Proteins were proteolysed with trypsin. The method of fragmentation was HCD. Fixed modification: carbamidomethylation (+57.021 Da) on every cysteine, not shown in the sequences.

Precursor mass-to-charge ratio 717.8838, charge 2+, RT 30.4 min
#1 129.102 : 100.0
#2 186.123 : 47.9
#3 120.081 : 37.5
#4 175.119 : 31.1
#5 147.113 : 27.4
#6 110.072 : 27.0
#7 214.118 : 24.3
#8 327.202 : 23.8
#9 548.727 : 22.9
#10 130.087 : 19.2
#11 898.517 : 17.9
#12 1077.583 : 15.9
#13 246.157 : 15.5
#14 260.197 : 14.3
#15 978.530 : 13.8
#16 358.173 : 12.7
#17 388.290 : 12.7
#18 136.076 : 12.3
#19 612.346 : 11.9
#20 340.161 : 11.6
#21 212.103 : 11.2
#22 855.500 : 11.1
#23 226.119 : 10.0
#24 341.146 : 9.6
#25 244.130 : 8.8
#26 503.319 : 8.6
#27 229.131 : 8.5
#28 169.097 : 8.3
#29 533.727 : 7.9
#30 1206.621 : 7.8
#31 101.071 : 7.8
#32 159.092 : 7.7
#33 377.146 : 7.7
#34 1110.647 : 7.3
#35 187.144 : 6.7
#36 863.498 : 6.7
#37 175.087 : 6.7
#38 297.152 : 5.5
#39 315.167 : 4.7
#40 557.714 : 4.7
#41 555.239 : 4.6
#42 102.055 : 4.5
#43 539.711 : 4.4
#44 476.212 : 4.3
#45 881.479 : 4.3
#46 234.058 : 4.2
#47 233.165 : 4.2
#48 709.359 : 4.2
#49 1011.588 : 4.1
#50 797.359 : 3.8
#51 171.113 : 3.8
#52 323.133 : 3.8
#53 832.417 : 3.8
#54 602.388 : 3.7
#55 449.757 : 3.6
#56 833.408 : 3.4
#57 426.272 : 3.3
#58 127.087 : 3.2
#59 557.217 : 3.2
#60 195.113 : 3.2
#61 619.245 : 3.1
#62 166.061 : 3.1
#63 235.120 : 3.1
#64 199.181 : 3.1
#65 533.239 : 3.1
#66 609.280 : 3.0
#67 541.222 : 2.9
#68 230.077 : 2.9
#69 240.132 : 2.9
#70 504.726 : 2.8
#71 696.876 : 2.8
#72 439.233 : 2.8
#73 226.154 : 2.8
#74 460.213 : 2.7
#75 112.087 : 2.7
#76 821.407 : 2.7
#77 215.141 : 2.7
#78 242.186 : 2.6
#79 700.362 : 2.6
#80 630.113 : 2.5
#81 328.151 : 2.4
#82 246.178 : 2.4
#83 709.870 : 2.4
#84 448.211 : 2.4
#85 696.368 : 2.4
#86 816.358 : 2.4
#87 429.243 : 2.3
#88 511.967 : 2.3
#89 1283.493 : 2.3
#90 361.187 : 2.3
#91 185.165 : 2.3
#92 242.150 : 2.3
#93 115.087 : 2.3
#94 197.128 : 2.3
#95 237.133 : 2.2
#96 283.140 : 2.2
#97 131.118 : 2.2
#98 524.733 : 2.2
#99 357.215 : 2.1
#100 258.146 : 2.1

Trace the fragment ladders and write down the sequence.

The 2+ precursor at m/z 717.8838 corresponds to a neutral mass of 1433.753 Da.

With water plus a proton (19.018) as the starting point, the y ladder from the C-terminus reads:
y1 147.113: +128.095 = K
y2 260.197: +113.084 = L/I
y3 388.290: +128.093 = K
y4 503.319: +115.029 = D
y5 602.388: +99.069 = V
y7 863.498: +261.110 = a gap consistent with F + N
y8 978.530: +115.032 = D
y9 1077.583: +99.053 = V
Taking the last y ion from MH+ leaves 357.18 = an open gap

Here is the b series, read from the N-terminus and starting from a proton (1.007):
b2 229.131: +228.124 = a gap consistent with D + L/I, or E + V
b3 358.173: +129.042 = E

Together the steps give (228.124 Da)EVD(261.110 Da)VDKLK, with each open stretch written as its mass. I and L are not distinguished.

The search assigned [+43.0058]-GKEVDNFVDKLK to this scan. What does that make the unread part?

228.124 = [+43.0058]-GK (calculated 228.122)
261.110 = NF (calculated 261.111)
Whole peptide: calculated 1433.751 Da, measured 1433.753.

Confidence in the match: confident, 99%
Peak identities: E immonium at 102.055, F immonium at 120.081, y1-H2O at 129.102, y1-NH3 at 130.087, y1 at 147.113, b2-NH3 at 212.103, b2 at 229.131, y2-H2O at 242.186, y2 at 260.197, b3-H2O at 340.161, b3-NH3 at 341.146, int. KEV at 357.215, b3 at 358.173, int. NFV at 361.187, int. DNF at 377.146, y3 at 388.290, b4-H2O at 439.233, int. VDNF at 476.212, y4 at 503.319, b5-NH3 at 555.239, y5 at 602.388, b7-NH3 at 816.358, y7 at 863.498, y8 at 978.530, y9 at 1077.583